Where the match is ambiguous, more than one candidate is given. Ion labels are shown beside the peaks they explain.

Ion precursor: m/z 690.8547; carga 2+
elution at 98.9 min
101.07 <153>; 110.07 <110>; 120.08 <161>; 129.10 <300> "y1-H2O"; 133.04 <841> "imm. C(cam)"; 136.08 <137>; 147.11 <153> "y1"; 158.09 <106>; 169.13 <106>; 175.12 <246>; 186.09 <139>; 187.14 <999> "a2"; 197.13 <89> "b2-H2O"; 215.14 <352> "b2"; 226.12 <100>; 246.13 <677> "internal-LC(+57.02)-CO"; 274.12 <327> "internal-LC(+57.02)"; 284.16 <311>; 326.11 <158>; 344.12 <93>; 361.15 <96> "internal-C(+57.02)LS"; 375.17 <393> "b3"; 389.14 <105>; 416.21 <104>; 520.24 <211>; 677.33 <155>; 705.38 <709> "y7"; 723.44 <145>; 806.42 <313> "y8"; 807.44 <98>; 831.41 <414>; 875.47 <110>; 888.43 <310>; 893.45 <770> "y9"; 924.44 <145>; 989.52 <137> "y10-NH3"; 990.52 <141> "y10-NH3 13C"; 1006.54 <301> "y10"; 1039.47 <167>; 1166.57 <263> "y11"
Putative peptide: TLC(+57.02)LSTPSSSTVK (0.99)
Mods: carbamidomethylation on C3 | Calculated monoisotopic mass: 1379.6966 Da | Intensity explained: 64% | Bonds covered: 6 of 12 | From protein: Histone-lysine N-methyltransferase 2A (KMT2A, Q03164) | Location: 988-1000 | Order not shown by the fragments: T1-L2, P7-V12

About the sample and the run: Sample source (organism): Homo sapiens. Recorded for this sample: strain: K562; treatment: none (nuclear proteome); extract: nuclear extract, FASP digest; method: label-free, SAX fractionation; fraction: SAX pH 11. The peptides come from proteins digested with trypsin. Peptide fragmentation: HCD.